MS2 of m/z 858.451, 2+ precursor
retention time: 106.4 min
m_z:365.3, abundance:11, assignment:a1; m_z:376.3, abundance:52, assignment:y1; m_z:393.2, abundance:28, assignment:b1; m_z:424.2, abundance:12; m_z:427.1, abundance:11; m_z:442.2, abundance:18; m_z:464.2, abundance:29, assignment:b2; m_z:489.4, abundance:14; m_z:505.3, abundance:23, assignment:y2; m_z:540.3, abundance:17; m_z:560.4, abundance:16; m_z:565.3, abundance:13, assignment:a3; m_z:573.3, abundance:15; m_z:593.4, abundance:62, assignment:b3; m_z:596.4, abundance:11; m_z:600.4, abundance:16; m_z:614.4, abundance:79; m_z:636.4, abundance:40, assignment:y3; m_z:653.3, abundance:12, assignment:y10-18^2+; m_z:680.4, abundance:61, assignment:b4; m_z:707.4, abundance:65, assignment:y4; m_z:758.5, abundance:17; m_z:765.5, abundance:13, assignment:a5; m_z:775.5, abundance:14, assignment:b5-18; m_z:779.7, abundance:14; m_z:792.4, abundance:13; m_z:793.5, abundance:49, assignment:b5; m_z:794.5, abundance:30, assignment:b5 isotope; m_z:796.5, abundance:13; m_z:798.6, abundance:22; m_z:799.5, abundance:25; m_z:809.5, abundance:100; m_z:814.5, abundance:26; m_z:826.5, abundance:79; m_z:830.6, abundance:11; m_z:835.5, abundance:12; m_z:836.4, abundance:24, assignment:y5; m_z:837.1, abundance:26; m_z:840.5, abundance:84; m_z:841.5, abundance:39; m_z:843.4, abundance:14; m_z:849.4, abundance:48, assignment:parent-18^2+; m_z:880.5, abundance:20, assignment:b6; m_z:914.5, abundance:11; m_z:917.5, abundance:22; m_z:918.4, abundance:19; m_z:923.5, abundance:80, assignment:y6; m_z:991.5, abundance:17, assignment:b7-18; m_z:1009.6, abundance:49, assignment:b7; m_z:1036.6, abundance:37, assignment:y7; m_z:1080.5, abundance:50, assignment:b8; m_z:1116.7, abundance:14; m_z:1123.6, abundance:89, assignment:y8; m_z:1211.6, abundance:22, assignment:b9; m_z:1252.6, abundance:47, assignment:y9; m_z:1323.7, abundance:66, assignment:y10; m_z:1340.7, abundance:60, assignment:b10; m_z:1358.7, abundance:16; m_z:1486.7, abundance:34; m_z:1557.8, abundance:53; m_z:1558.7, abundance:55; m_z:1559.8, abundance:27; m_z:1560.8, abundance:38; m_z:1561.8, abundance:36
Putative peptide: [TMT6plex]-YAESLSEAMEK[TMT6plex] [0.99]
Mods: a TMT 6/10/11-plex tag on the N-terminus and a TMT 6/10/11-plex tag on K11
Intensity explained: 52%
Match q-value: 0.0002
From protein: Bridge-like lipid transfer protein family member 3A (BLTP3A, Q6BDS2)
Organism: Homo sapiens
Observed mass: 1714.887 Da
Stretches of unproven order: none

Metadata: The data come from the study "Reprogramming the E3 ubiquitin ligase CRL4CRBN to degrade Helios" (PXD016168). The origin of the sample is Homo sapiens. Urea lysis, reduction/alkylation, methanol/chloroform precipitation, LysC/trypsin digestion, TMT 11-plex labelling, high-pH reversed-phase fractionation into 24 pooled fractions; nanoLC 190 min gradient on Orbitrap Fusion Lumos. Conditions of this sample: run type: fraction series; strain: Jurkat; material: cells; health: T-cell acute lymphoblastic leukemia cell line; time: 4 hours; tmt channels: vehicle (DMSO) x3, ALV1 1 µM, ALV2 1 µM; fraction: 7. The protease here was trypsin. Peptides were fragmented with CID and the spectra were recorded on Orbitrap Fusion Lumos. The fragment scans are low resolution (about ±0.5 m/z).